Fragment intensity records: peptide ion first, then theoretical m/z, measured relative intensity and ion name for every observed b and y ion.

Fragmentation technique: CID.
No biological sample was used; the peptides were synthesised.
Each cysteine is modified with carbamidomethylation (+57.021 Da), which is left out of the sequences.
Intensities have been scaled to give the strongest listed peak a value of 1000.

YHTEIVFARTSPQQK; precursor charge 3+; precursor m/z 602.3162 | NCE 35
202.119|1(y3++)  275.171|16(y2)  294.161|3(y5++)  301.130|266(b2)  372.190|4(b6++)  402.177|26(b3)  403.230|8(y3)  422.735|8(y7++)  458.254|7(y8++)  481.243|6(b8++)
500.283|29(y4)  531.220|33(b4)  531.788|33(y9++)  559.293|37(b9++)  581.322|91(y10++)  587.315|45(y5)  637.864|75(y11++)  644.304|39(b5)  653.333|13(b11++)  688.362|19(y6)
701.859|16(b12++)  702.386|223(y12++)  752.910|1000(y13++)  765.889|23(b13++)  821.439|66(y14++)  829.918|26(b14++)  844.464|6(y7)  890.441|5(b7)  915.501|8(y8)  961.478|8(b8)
1062.569|10(y9)  1161.637|4(y10)  1218.627|1(b10)  1274.722|1(y11)  1305.659|2(b11)  1403.764|1(y12)

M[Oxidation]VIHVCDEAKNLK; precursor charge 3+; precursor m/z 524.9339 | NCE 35
147.113|1(y1)  247.111|116(b2)  249.131|7(b4++)  260.197|27(y2)  287.190|185(y5++)  351.711|220(y6++)  360.195|144(b3)  374.240|63(y3)  378.680|18(b6++)  409.224|24(y7++)
436.194|42(b7++)  489.240|290(y8++)  500.715|39(b8++)  502.335|72(y4)  536.234|4(b9++)  538.774|159(y9++)  573.372|124(y5)  596.323|54(b5)  600.281|22(b10++)  607.303|1000(y10++)
657.302|26(b11++)  663.845|966(y11++)  702.414|62(y6)  713.380|290(y12++)  713.844|290(b12++)  756.353|29(b6)  817.441|89(y7)  871.380|195(b7)  977.472|63(y8)  1000.423|61(b8)
1071.460|35(b9)  1076.541|55(y9)  1199.555|5(b10)  1213.599|1(y10)

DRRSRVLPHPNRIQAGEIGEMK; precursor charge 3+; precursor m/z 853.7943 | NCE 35
258.138|8(b4++)  272.135|7(b2)  278.153|24(y2)  336.188|3(b5++)  382.186|7(y7++)  407.196|8(y3)  428.236|72(b3)  442.265|6(b7++)  464.217|31(y4)  481.734|5(y9++)
490.791|5(b8++)  515.268|6(b4)  538.276|7(y10++)  559.320|9(b9++)  577.301|147(y5)  616.327|16(y11++)  664.868|24(b11++)  671.370|15(b5)  673.348|20(y12++)  706.344|32(y6)
742.919|14(b12++)  763.365|83(y7)  770.438|38(b6)  790.404|20(y14++)  799.461|1000(b13++)  834.403|98(y8)  863.490|30(b14++)  883.522|8(b7)  895.473|22(y16++)  927.520|25(b16++)
962.461|24(y9)  980.575|8(b8)  992.041|15(b17++)  1023.057|42(y18++)  1066.573|134(y19++)  1075.545|40(y10)  1117.634|22(b9)  1141.615|10(b20++)  1144.624|102(y20++)  1207.135|48(b21++)
1214.687|11(b10)  1222.674|4(y21++)  1231.646|43(y11)  1328.729|6(b11)  1345.689|8(y12)  1442.742|19(y13)  1579.801|2(y14)  1676.854|2(y15)  1789.938|5(y16)  1889.006|1(y17)

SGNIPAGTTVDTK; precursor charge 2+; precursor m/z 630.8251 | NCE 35
248.160|20(y2)  259.104|125(b3)  363.187|13(y3)  372.188|242(b4)  445.235|19(y9++)  462.256|8(y4)  469.241|13(b5)  501.777|13(y10++)  540.278|12(b6)  558.798|9(y11++)
563.304|14(y5)  587.309|5(y12++)  597.299|7(b7)  664.351|8(y6)  698.347|12(b8)  721.373|28(y7)  792.410|24(y8)  799.394|5(b9)  889.463|1000(y9)  898.463|11(b10)
1002.547|20(y10)  1013.490|39(b11)  1114.537|5(b12)  1173.611|1(y12)

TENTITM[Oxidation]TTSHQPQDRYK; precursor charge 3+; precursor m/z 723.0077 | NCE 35
231.098|75(b2)  291.156|1(y4++)  310.176|4(y2)  345.140|28(b3)  355.185|3(y5++)  403.711|23(y6++)  446.188|57(b4)  466.277|52(y3)  536.270|19(y8++)  559.272|33(b5)
579.786|33(y9++)  581.304|14(y4)  617.274|5(b11++)  630.310|26(y10++)  660.320|12(b6)  680.834|75(y11++)  681.304|75(b12++)  709.363|17(y5)  754.352|97(y12++)  793.859|5(b14++)
804.875|840(y13++)  806.416|333(y6)  807.355|36(b7)  851.373|34(b15++)  861.417|335(y14++)  908.403|4(b8)  911.941|293(y15++)  929.423|24(b16++)  934.474|7(y7)  968.963|1000(y16++)
1009.451|2(b9)  1010.955|19(b17++)  1033.484|21(y17++)  1071.533|3(y8)  1096.483|1(b10)  1158.565|2(y9)  1233.542|6(b11)  1259.613|1(y10)  1360.660|1(y11)  1361.600|8(b12)
1507.696|1(y12)  1608.744|1(y13)

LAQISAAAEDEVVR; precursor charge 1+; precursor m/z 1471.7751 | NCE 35
502.298|1000(y4)  617.325|276(y5)  726.414|18(b8)  817.405|97(y7)  855.457|42(b9)  888.442|88(y8)  959.479|113(y9)  970.484|57(b10)  1046.511|62(y10)  1099.527|27(b11)
1159.595|58(y11)  1198.595|23(b12)  1287.654|12(y12)  1297.663|20(b13)  1358.691|135(y13)

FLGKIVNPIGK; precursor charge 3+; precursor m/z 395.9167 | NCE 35
147.113|2(y1)  159.113|1(y3++)  204.134|10(y2)  207.639|22(y4++)  223.642|1(b4++)  261.160|132(b2)  264.661|6(y5++)  280.184|1(b5++)  314.195|3(y6++)  317.218|5(y3)
318.181|2(b3)  329.718|12(b6++)  370.737|6(y7++)  386.739|11(b7++)  414.271|62(y4)  434.784|4(y8++)  435.266|8(b8++)  446.276|4(b4)  463.295|1000(y9++)  491.808|1(b9++)
519.837|153(y10++)  520.319|69(b10++)  528.314|28(y5)  559.360|3(b5)  627.382|20(y6)  658.429|8(b6)  740.466|34(y7)  772.472|7(b7)  868.561|1(y8)  869.524|1(b8)
925.583|1(y9)

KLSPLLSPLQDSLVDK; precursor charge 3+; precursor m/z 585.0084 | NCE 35
181.108|1(y3++)  242.186|11(b2)  262.140|56(y2)  270.181|1(b5++)  281.166|1(y5++)  326.723|28(b6++)  329.218|25(b3)  361.208|78(y3)  370.239|119(b7++)  402.709|64(y7++)
418.766|37(b8++)  426.271|36(b4)  459.251|2(y8++)  474.292|23(y4)  475.308|183(b9++)  507.777|1000(y9++)  539.337|332(b10++)  539.355|332(b5)  551.293|460(y10++)  561.324|59(y5)
596.850|30(b11++)  607.835|21(y11++)  640.366|34(b12++)  652.439|304(b6)  664.377|2(y12++)  676.351|213(y6)  696.909|42(b13++)  712.903|62(y13++)  739.471|475(b7)  746.443|141(b14++)
756.419|26(y14++)  804.410|369(y7)  812.961|12(y15++)  836.524|11(b8)  917.494|43(y8)  949.608|43(b9)  1014.547|140(y9)  1077.667|3(b10)  1101.579|49(y10)  1214.663|1(y11)
1279.726|1(b12)

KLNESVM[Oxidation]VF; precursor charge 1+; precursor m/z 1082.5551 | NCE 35
356.229|8(b3)  412.190|53(y3)  485.272|70(b4)  511.258|8(y4)  572.304|60(b5)  598.291|7(y5)  671.372|410(b6)  727.333|12(y6)  818.408|236(b7)  841.376|31(y7)
917.476|1000(b8)  954.460|47(y8)

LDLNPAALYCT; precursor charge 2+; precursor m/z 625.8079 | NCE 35
229.118|121(b2)  280.096|108(y2)  342.202|591(b3)  443.159|397(y3)  456.245|844(b4)  553.298|61(b5)  556.244|651(y4)  695.372|975(b7)  698.318|25(y6)  795.371|623(y7)
808.456|1000(b8)  909.413|104(y8)  971.520|420(b9)  1022.498|54(y9)  1131.550|68(b10)  1137.525|11(y10)

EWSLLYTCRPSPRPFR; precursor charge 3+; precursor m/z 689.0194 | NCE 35
210.124|1(y3++)  288.174|97(y4++)  316.129|44(b2)  322.187|7(y2)  336.701|40(y5++)  380.217|4(y6++)  403.161|41(b3)  419.240|60(y3)  428.743|177(y7++)  506.794|31(y8++)
516.245|36(b4)  575.341|33(y4)  586.809|49(y9++)  629.329|455(b5)  637.333|111(y10++)  653.816|23(b10++)  672.394|83(y5)  718.864|419(y11++)  745.858|152(b12++)  759.426|28(y6)
775.406|473(y12++)  792.393|20(b6)  823.909|312(b13++)  856.479|39(y7)  872.435|25(b14++)  875.464|1000(y14++)  893.440|12(b7)  945.970|286(b15++)  968.504|44(y15++)  1012.580|3(y8)
1209.572|44(b9)  1393.657|11(b11)  1490.710|1(b12)  1549.806|1(y12)

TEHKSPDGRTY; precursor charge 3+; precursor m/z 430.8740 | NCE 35
182.081|119(y1)  231.098|143(b2)  283.129|40(y2)  340.672|117(b6++)  368.156|45(b3)  398.185|636(y7++)  496.251|184(y4)  530.762|1000(y9++)  583.283|240(b5)  595.283|41(y10++)
611.278|27(y5)  708.331|65(y6)

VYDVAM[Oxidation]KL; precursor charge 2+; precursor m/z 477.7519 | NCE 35
260.197|75(y2)  263.139|283(b2)  378.166|229(b3)  407.232|62(y3)  412.205|90(b7++)  428.218|52(y7++)  548.271|36(b5)  577.338|178(y5)  692.365|1000(y6)  695.307|62(b6)
823.402|97(b7)  855.428|82(y7)

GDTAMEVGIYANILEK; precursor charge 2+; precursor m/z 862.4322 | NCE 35
274.103|3(b3)  276.155|24(y2)  345.140|8(b4)  389.239|67(y3)  476.181|40(b5)  482.279|1(y8++)  502.324|44(y4)  560.324|4(y10++)  605.224|111(b6)  616.366|193(y5)
687.404|283(y6)  690.366|16(y12++)  704.292|377(b7)  725.884|23(y13++)  761.313|121(b8)  776.408|14(y14++)  833.921|10(y15++)  850.467|673(y7)  874.398|134(b9)  963.551|197(y8)
1020.572|1000(y9)  1037.461|174(b10)  1108.498|147(b11)  1119.641|334(y10)  1222.541|33(b12)  1248.683|191(y11)  1335.625|114(b13)  1379.724|62(y12)  1448.709|125(b14)  1450.761|13(y13)
1551.809|1(y14)  1577.752|67(b15)